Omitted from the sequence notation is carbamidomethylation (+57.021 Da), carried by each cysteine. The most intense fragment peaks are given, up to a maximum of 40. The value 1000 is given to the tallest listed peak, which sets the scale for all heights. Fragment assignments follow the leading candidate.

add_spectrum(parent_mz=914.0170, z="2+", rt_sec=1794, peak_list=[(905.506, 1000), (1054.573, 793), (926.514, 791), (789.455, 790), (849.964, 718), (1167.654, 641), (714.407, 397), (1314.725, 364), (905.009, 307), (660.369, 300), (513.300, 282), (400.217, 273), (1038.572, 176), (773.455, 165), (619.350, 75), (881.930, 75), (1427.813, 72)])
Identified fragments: 905.506 p-NH3 2+ | 1054.573 y9 | 926.514 y8 | 789.455 y7 | 1167.654 y10 | 714.407 y12 2+ | 1314.725 y11 | 905.009 p-H2O 2+ | 660.369 b6 | 513.300 b5 | 400.217 b4 | 1038.572 b9 | 773.455 b7 | 619.350 y5 | 1427.813 y12
Assignment: VGKDLFIQHGLTTNRK - probable, 90%
Mods: none | Elemental formula: C81H135N25O23 | Precursor error: +1.7 ppm | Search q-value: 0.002 | Measured neutral mass: 1826.019 Da

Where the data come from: Sample details: organism: Homo sapiens; material: dental calculus (archaeological); extract: SP3 protein extraction, trypsin digest. Digestion: trypsin. Run on Q Exactive.